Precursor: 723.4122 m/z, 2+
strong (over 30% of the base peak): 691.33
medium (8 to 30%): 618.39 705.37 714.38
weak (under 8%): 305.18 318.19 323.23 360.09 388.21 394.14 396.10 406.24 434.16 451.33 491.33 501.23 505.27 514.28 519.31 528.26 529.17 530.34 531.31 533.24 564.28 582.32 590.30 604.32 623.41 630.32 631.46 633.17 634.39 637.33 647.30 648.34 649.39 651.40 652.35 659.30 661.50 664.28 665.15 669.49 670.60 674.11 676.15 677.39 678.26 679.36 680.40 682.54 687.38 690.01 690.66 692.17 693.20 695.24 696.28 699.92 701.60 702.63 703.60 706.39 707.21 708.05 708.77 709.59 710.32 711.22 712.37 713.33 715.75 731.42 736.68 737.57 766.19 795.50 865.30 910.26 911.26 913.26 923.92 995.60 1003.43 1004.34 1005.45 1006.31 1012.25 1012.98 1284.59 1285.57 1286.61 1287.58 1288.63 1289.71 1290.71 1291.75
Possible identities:
* (tmtpro)-EVM(ox)DSLK(tmtpro) 0.90
Mass error: +0.4 ppm
Bonds covered: 2 of 6
Protein match: Structural maintenance of chromosomes protein 4 (Smc4, Q8CG47)
Residues: 460-466
Organism: Mus musculus
Neutral mass: 1444.810 Da
Peak annotations: y1 (451.33), y3 (651.40), b4 (795.50), a1 (406.24), p-H2O^2+ (714.38)

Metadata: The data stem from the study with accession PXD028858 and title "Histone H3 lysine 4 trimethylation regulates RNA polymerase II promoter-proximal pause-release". The sample originates from Mus musculus. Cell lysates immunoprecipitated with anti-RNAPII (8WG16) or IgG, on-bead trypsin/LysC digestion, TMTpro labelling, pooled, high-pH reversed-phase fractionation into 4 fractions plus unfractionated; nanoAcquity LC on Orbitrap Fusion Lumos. The sample: strain: E14 embryonic stem cells, DPY30-mAID; material: cells; extract: immunoprecipitate; mixed conditions: vehicle (DMSO) 0 h and auxin 8 h; anti-RNA polymerase II and IgG control pull-downs. Peptides were produced with trypsin as the protease. Run on Orbitrap Fusion Lumos, fragmented with CID. Low-resolution MS/MS; allow 0.5 m/z on fragment masses.